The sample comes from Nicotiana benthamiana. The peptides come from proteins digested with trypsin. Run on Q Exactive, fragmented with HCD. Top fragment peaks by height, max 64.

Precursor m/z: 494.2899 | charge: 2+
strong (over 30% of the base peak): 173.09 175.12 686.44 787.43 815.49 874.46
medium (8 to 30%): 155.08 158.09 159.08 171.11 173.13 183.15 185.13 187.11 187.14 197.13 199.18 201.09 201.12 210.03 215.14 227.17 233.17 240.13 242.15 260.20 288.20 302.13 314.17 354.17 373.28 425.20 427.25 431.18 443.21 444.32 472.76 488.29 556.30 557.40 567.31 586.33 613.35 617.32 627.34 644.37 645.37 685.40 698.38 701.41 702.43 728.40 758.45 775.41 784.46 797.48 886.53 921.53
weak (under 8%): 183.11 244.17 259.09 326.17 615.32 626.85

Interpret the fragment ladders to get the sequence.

Charge 2+ and m/z 494.2899 put the neutral mass of the precursor at 986.565 Da.

y ladder, read from the C-terminal end, beginning with water plus a proton (19.018):
y2 260.20: +241.18 = maybe K + L/I; order not shown
y3 373.28: +113.08 = L/I
y4 444.32: +71.04 = A
y5 557.40: +113.08 = L/I
y6 686.44: +129.04 = E
y7 815.49: +129.05 = E
y8 886.53: +71.04 = A
Beyond the last y ion, up to the whole peptide (MH+): 101.04 = T

b series, reading in from the N-terminus, initial value a proton (1.007):
b2 173.09: +172.08 = maybe A + T; order not shown
b3 302.13: +129.04 = E
b4 431.18: +129.05 = E

What the steps support is TAEELAL[241.18]; they leave the rest open. L stands for leucine or isoleucine, which have the same mass.

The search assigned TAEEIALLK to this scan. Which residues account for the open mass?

241.18 Da is LK, whose residues add up to 241.179.
Calculated mass 986.565 Da; observed 986.565 Da.

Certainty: 0.99
Identified fragments: {"b2-H2O": 155.08, "b2": 173.09, "y2": 260.20, "b3": 302.13, "EIA internal": 314.17, "y3": 373.28, "EIAL internal": 427.25, "b4": 431.18, "AEEI internal": 443.21, "y4": 444.32, "y5": 557.40, "y6": 686.44, "y7-H2O": 797.48, "y7": 815.49, "y8": 886.53}